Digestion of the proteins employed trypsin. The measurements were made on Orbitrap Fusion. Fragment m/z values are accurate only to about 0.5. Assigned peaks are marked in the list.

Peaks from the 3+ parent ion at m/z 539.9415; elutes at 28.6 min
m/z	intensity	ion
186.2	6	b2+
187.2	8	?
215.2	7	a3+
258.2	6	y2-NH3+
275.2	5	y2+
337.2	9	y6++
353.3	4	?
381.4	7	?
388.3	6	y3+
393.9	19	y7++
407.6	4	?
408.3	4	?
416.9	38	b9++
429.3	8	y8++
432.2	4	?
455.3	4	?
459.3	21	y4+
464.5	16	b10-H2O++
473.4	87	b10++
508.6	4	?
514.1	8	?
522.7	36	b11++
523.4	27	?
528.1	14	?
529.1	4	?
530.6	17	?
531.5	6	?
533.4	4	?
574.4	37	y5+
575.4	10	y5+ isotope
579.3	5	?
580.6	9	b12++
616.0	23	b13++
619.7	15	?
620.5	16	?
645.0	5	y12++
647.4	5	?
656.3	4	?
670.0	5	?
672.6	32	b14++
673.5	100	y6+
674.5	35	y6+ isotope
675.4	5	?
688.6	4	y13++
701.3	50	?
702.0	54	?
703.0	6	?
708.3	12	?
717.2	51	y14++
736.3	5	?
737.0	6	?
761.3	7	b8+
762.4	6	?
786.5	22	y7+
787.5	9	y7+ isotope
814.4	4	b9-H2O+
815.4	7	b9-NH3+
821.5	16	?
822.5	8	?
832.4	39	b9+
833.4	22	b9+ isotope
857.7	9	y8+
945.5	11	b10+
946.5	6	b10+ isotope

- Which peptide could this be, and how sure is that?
  NAGSTDSQAIVDALQK, probability 99%

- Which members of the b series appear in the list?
  b2, b8, b9, b10, b11, b12, b13 and b14.

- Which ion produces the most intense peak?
  At m/z 673.5: y6+, corresponding to the last 6 residues (VDALQK), charge 1+.

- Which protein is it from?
  ABC transporter substrate-binding protein (B2M23_08740, A0AAC9W369), residues 330 to 345; number of other genes with the same peptide: 1.

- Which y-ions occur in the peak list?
  y2, y3, y4, y5, y6, y7, y8, y12, y13 and y14.